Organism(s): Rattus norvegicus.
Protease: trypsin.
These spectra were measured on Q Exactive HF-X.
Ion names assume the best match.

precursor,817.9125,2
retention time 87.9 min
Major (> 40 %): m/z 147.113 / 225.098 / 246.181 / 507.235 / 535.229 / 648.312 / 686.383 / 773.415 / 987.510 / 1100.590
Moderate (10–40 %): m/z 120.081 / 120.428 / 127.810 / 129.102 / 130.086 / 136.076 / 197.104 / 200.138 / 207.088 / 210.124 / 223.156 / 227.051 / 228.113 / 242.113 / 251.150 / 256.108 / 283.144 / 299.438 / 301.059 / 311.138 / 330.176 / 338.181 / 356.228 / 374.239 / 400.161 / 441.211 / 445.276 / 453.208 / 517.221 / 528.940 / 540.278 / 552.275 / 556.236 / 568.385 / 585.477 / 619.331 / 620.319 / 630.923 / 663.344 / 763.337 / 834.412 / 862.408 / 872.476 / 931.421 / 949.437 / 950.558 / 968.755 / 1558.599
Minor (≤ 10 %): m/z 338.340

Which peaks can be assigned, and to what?
147.113 is y1, 246.181 is y2, 374.239 is y3, 445.276 is y4, 686.383 is y7, 773.415 is y8, 872.476 is y9, 987.510 is y10, 1100.590 is y11, 619.331 is y12^2, 311.138 is b2, 535.229 is b4, 648.312 is b5, 763.337 is b6, 862.408 is b7, 949.437 is b8, 129.102 is y1-H2O, 130.086 is y1-NH3, 356.228 is y3-H2O, 517.221 is b4-H2O, 931.421 is b8-H2O, 283.144 is a2, 507.235 is a4, 620.319 is a5, 834.412 is a7, 197.104 is internal-SH-CO, 207.088 is internal-SH-H2O, 223.156 is internal-HI-CO, 225.098 is internal-SH, 242.113 is internal-SPG, 251.150 is internal-HI, 338.181 is internal-SHI, 441.211 is internal-PGSAQ, 453.208 is internal-SHID, 540.278 is internal-PGSAQV, 120.081 is imm F, 136.076 is imm Y

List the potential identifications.
1) YFSHIDVSPGSAQVK 0.99

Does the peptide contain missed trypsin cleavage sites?
Count: 0.

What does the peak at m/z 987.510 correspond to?
Identity of m/z 987.510: y10 - the last 10 residues (DVSPGSAQVK), charge 1+.